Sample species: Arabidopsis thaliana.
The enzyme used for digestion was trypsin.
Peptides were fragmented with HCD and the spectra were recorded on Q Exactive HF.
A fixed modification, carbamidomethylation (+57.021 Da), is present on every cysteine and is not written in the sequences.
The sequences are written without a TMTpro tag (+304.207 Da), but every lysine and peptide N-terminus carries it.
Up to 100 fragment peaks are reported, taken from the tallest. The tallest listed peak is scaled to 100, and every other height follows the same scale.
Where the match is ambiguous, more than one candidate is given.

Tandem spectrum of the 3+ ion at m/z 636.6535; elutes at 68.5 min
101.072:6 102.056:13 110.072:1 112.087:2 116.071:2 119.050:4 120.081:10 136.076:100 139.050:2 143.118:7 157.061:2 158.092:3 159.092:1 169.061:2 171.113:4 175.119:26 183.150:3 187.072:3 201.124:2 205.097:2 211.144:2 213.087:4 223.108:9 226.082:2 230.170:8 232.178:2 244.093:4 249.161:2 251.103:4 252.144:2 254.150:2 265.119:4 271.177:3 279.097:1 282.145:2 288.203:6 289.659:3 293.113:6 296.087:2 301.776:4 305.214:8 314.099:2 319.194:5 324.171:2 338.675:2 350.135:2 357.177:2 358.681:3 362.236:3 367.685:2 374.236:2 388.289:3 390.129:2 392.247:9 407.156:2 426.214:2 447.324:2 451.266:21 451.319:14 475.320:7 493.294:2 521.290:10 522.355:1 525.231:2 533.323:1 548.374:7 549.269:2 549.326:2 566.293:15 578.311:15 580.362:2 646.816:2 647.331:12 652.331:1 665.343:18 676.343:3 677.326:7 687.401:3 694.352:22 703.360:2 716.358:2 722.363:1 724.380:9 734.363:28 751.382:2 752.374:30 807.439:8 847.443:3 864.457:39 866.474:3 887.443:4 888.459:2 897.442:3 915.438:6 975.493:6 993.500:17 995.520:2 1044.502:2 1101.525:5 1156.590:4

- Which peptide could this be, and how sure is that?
  SEGSSYEGLQDYLR
Est. probability: 90%

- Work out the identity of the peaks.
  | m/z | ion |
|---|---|
| 136.076 | Y immonium |
| 864.457 | y7 |
| 752.374 | b5 |
| 734.363 | b5-H2O |
| 175.119 | y1 |
| 694.352 | y5 |
| 451.266 | y3 |
| 665.343 | b4 |
| 993.500 | y8 |
| 566.293 | y4 |
| 578.311 | b3 |
| 102.056 | E immonium |
| 647.331 | b4-H2O |
| 521.290 | b2 |
| 392.247 | b1 |
| 223.108 | internal SY-CO |
| 724.380 | a5 |
| 305.214 | whole tag |
| 807.439 | y6 |
| 677.326 | y5-NH3 |
| 143.118 | internal GL-CO |
| 975.493 | y8-H2O |
| 915.438 | b6 |
| 288.203 | y2 |
| 101.072 | Q immonium |
| 293.113 | internal YE |
| 244.093 | internal QD |
| 887.443 | a6 |
| 251.103 | internal SY |
| 265.119 | internal YE-CO |
| 171.113 | internal GL |
| 271.177 | y2-NH3 |
| 187.072 | internal EG |
| 158.092 | y1-NH3 |
| 676.343 | y5-H2O |
| 549.269 | y4-NH3 |
| 407.156 | internal QDY |
| 112.087 | R-NH3 immonium |
| 169.061 | internal EG-H2O |
| 493.294 | a2 |
| 350.135 | internal YEG |
| 357.177 | internal LQD |
| 338.675 | y5-H2O(2+) |
| 279.097 | internal DY |